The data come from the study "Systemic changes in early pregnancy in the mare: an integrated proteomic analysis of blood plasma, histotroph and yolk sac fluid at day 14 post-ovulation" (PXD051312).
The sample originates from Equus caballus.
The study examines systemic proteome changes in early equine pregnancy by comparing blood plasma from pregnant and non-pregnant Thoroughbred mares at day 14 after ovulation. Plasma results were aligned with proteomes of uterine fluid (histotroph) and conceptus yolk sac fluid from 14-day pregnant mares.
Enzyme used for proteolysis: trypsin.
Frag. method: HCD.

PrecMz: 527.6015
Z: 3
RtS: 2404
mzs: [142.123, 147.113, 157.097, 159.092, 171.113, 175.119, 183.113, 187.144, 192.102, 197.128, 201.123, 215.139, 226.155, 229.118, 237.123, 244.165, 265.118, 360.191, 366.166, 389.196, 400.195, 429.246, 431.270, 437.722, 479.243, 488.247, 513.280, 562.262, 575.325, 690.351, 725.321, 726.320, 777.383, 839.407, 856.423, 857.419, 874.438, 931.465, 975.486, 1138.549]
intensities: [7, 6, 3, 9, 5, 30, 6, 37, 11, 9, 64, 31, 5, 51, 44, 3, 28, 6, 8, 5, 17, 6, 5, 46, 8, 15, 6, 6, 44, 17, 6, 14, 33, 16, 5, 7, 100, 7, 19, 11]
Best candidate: VEITYTPSDGSQKR 99%
Mass error: -1.0 ppm
Share of listed intensity explained: 81%
Cleavages seen: 9 of 13
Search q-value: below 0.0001
Protein: isocitrate dehydrogenase (NADP(+)) (IDH1, A0A9L0TM63)
Protein positions: 379-392
Fragment assignments: 175.119 (y1), 187.144 (internal IT-CO), 197.128 (internal IT-H2O), 201.123 (a2), 215.139 (internal IT), 229.118 (b2), 237.123 (internal TY-CO), 265.118 (internal TY), 366.166 (internal TYT), 389.196 (y7 2+), 431.270 (y3), 437.722 (y8 2+), 479.243 (y9-H2O 2+), 488.247 (y9 2+), 575.325 (y5), 690.351 (y6), 777.383 (y7), 856.423 (y8-H2O), 874.438 (y8), 975.486 (y9), 1138.549 (y10)